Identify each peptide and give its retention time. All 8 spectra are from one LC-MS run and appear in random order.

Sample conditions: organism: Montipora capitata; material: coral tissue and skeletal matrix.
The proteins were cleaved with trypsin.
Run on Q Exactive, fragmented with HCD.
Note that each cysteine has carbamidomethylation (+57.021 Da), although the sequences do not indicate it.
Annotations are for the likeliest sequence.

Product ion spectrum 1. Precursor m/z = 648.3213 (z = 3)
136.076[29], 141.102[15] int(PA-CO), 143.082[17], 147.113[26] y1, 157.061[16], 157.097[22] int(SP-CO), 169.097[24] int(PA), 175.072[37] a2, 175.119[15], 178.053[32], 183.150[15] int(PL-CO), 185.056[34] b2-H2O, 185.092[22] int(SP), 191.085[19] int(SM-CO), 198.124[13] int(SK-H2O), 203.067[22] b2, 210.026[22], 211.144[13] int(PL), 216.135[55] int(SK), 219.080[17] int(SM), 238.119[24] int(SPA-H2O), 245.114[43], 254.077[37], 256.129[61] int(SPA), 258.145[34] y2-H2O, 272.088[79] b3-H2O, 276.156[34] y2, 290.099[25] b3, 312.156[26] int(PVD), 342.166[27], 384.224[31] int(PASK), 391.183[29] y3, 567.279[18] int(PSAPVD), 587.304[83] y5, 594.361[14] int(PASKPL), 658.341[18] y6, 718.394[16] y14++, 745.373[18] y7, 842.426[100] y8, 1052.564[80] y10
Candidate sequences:
#1 DSSMSPASKPLPSAPVDEK 0.99
Recorded at 53.1 min

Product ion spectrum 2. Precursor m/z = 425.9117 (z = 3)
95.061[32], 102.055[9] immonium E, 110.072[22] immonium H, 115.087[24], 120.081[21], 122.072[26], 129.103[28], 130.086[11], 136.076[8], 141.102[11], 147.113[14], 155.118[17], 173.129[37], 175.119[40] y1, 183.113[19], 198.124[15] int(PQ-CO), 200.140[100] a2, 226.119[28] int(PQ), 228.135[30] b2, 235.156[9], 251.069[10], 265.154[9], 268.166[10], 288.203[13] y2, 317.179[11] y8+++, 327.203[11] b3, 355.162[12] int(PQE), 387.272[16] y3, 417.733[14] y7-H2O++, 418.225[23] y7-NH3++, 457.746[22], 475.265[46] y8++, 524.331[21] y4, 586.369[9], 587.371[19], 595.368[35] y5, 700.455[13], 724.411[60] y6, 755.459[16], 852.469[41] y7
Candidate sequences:
#1 NLVPQEAHVLR 0.99
Recorded at 68.1 min

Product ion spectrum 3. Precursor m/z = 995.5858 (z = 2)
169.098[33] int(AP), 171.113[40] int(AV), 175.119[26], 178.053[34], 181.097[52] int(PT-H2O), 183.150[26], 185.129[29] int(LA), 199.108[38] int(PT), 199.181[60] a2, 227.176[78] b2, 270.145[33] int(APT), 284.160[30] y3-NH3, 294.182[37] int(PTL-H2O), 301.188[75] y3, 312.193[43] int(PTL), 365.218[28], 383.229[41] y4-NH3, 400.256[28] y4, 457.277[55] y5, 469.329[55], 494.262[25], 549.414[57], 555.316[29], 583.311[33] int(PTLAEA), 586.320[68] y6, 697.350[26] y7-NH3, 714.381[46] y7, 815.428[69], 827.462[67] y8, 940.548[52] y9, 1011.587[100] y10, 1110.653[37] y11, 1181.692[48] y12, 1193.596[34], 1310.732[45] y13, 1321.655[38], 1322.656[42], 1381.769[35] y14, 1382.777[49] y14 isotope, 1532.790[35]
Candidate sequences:
#1 ILAPTLAEAVALLQEGVGPK 0.99
Recorded at 144.6 min

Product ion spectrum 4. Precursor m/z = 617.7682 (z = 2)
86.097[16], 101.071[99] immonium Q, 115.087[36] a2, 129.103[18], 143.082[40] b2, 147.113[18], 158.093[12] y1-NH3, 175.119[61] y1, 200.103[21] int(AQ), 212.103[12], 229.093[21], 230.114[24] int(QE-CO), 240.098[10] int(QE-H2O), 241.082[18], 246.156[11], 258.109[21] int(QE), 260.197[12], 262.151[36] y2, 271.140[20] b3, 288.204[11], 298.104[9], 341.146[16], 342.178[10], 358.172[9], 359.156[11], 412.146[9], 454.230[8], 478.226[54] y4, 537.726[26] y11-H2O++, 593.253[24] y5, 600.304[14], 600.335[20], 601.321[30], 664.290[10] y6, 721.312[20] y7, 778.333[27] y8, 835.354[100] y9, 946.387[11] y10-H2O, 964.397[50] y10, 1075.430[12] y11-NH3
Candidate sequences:
#1 AAQEGGGADSESR 0.99
Recorded at 18.9 min

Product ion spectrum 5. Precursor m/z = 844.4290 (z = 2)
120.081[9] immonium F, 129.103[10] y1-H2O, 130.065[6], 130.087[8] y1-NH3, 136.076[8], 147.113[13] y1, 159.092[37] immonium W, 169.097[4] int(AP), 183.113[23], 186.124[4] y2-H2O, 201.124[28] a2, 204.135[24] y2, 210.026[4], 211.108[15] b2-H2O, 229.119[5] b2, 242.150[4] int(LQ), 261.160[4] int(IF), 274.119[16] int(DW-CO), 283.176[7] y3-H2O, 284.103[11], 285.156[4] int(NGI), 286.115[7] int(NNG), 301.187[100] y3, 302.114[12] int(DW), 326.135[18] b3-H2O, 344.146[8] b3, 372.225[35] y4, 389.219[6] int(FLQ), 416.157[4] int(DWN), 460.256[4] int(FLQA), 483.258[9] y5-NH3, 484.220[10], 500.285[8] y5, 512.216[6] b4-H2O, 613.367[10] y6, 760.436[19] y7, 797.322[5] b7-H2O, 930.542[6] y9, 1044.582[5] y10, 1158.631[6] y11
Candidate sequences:
#1 EVDWNNGIFLQAPGK 0.99
Recorded at 89.5 min

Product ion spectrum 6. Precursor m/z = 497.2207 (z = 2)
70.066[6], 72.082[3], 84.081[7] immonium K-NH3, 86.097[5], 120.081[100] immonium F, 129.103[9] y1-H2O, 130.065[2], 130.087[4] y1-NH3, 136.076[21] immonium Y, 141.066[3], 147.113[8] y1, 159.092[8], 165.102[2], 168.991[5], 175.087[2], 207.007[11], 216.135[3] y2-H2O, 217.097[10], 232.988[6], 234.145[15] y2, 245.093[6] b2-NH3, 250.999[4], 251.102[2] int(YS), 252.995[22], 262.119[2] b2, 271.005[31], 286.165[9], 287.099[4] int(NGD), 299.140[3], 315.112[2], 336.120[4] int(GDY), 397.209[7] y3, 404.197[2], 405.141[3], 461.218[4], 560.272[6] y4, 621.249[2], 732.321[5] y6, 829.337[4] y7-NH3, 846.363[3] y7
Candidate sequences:
#1 FNGDYYSK 0.99
Recorded at 44.9 min

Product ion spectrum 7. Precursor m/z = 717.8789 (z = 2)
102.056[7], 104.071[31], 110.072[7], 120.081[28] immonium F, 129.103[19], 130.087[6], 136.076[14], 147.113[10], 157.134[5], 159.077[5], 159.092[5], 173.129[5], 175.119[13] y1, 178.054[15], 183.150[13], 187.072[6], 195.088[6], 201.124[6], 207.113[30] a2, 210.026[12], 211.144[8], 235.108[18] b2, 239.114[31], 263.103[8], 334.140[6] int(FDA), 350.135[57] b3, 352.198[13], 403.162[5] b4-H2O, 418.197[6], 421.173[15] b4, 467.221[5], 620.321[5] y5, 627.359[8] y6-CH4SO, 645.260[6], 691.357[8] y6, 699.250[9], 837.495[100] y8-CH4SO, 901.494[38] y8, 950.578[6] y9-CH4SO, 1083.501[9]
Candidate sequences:
#1 SFDALPLAALM(+15.99)NR 0.99
Recorded at 92.3 min

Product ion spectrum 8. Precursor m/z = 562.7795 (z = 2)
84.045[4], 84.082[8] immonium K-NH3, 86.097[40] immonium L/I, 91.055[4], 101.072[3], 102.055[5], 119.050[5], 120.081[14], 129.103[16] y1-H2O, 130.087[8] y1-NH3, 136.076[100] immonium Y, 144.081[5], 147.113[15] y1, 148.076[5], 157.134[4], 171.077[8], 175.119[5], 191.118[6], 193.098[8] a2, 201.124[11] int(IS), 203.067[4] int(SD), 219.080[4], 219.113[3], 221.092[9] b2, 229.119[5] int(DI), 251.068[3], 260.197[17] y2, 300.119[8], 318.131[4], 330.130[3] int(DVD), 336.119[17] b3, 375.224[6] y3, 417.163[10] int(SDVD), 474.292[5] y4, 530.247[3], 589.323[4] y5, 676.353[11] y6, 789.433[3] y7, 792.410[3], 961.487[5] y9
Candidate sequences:
#1 YGDISDVDLK 0.99
Recorded at 61.0 min